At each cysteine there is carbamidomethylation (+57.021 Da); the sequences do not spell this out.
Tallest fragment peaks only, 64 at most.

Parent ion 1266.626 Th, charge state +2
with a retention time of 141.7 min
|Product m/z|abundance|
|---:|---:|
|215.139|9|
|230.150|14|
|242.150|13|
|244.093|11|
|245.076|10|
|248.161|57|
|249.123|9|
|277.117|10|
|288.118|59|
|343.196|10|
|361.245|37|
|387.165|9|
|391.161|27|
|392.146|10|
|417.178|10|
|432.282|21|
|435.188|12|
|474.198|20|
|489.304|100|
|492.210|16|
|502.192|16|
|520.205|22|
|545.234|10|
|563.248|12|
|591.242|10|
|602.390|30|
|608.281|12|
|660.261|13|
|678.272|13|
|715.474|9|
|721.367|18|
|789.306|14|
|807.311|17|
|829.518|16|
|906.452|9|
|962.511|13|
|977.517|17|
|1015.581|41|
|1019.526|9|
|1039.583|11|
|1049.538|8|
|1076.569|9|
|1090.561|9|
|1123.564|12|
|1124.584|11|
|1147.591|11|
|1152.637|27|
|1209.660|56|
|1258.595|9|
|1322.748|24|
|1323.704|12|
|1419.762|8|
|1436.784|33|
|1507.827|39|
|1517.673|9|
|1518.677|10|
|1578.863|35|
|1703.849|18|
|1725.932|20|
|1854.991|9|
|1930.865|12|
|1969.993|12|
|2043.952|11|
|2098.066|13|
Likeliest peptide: SAEFGADEFAANLGHGENLIGALTK
Match probability: 99%
Elemental formula: C111H170N30O38
Intensity explained: 80%
Bond coverage: 20 of 24
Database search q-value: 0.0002
Species: Caenorhabditis elegans
What each peak is: [(215.139, "int. LT"), (230.150, "y2-H2O"), (242.150, "int. IGA"), (244.093, "int. EN"), (245.076, "int. DE"), (248.161, "y2"), (249.123, "int. EF-CO"), (277.117, "int. EF"), (288.118, "b3"), (343.196, "int. GALT"), (361.245, "y3"), (391.161, "int. FGAD"), (392.146, "int. DEF"), (417.178, "b4-H2O"), (432.282, "y4"), (435.188, "b4"), (474.198, "b5-H2O"), (489.304, "y5"), (492.210, "b5"), (545.234, "b6-H2O"), (563.248, "b6"), (602.390, "y6"), (660.261, "b7-H2O"), (678.272, "b7"), (715.474, "y7"), (789.306, "b8-H2O"), (807.311, "b8"), (829.518, "y8"), (1015.581, "y10"), (1049.538, "y21^2"), (1152.637, "y11"), (1209.660, "y12"), (1322.748, "y13"), (1419.762, "y14-NH3"), (1436.784, "y14"), (1507.827, "y15"), (1517.673, "b15"), (1518.677, "b15+i"), (1578.863, "y16"), (1725.932, "y17"), (1854.991, "y18"), (1930.865, "b19"), (1969.993, "y19"), (2043.952, "b20"), (2098.066, "y21")]

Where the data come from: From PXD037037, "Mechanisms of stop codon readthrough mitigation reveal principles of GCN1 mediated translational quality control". Species in the dataset: Caenorhabditis elegans and Homo sapiens. Proteolysis was carried out with trypsin. MS2 spectra: HCD, acquired on Q Exactive HF.